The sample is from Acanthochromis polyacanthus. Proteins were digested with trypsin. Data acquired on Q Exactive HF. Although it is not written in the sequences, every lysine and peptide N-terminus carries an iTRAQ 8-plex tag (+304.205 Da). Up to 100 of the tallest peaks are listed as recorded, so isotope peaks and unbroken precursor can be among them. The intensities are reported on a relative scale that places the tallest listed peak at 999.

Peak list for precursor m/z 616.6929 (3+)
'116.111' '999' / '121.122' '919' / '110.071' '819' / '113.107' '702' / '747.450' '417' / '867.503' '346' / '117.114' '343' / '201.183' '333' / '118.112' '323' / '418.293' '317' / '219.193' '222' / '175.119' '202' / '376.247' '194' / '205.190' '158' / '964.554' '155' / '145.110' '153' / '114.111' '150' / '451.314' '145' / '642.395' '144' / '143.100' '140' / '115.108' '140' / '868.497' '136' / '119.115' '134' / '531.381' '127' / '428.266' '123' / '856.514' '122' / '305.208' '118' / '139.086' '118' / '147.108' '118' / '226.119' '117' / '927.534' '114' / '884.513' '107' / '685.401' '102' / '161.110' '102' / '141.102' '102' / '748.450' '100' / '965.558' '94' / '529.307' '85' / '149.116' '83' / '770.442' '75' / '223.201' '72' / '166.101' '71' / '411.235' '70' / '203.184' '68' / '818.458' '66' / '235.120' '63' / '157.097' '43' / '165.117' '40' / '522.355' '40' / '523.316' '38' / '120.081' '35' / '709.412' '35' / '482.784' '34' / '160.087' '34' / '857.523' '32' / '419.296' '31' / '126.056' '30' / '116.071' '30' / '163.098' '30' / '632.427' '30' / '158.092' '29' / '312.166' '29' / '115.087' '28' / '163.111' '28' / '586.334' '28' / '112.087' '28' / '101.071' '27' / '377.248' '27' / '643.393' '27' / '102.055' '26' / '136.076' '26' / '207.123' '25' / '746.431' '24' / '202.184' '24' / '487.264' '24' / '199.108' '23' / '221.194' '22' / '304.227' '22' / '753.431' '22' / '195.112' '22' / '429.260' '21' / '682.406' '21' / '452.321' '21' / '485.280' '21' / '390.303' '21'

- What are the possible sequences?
  1. LITDHPPQLTPGVR	very strong, 99%

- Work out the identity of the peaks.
  - reporter ion, 116.111
- reporter ion, 121.122
- immonium H, 110.071
- reporter ion, 113.107
- b4, 747.450
- y8, 867.503
- reporter ion, 117.114
- reporter ion, 118.112
- b1, 418.293
- y1, 175.119
- y9, 964.554
- reporter ion, 114.111
- y6, 642.395
- reporter ion, 115.108
- reporter ion, 119.115
- b2, 531.381
- y4, 428.266
- a5, 856.514
- internal-PQ, 226.119
- b5, 884.513
- b4 isotope, 748.450
- y9 isotope, 965.558
- y5, 529.307
- y7, 770.442
- y4-NH3, 411.235
- internal-HP, 235.120
- internal-GV, 157.097
- y9^2+, 482.784
- a5 isotope, 857.523
- b1 isotope, 419.296
- b3, 632.427
- y1-NH3, 158.092
- immonium R-NH3, 112.087
- immonium Q, 101.071
- y6 isotope, 643.393
- internal-HP-CO, 207.123
- internal-TP, 199.108
- y7-NH3, 753.431
- internal-PP, 195.112
- a1, 390.303

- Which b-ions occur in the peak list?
  b1, b2, b3, b4 and b5.

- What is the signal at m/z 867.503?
  m/z 867.503 is y8: the last 8 residues (PQLTPGVR), charge 1+.